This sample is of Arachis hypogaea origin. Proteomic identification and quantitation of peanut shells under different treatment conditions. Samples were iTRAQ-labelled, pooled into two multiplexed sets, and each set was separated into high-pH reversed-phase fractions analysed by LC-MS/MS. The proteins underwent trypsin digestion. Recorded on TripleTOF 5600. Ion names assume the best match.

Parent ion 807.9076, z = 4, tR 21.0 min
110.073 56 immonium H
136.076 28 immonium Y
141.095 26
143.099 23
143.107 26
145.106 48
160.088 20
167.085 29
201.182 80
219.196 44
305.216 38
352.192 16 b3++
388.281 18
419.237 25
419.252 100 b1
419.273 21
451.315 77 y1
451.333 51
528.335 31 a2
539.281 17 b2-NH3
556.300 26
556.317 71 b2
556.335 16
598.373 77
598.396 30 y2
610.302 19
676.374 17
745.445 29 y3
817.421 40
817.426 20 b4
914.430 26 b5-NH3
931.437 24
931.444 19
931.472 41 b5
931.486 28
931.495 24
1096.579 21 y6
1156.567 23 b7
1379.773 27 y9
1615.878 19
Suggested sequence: [+304.2054]-NHFNNPQTC[+57.0215]K[+304.2054]PSVYSTFFK[+304.2054]
How sure: 99%
Modifications: an iTRAQ 8-plex tag on the N-terminus, carbamidomethylation on C9, an iTRAQ 8-plex tag on K10 and an iTRAQ 8-plex tag on K19; Formula: C126[13C]21H222N37[15N]3O39S; Intensity explained: 45%; Observed mass: 3227.601 Da; Residues the ladder does not order: P6-Q7, T8-K10, P11-V13, Y14-T16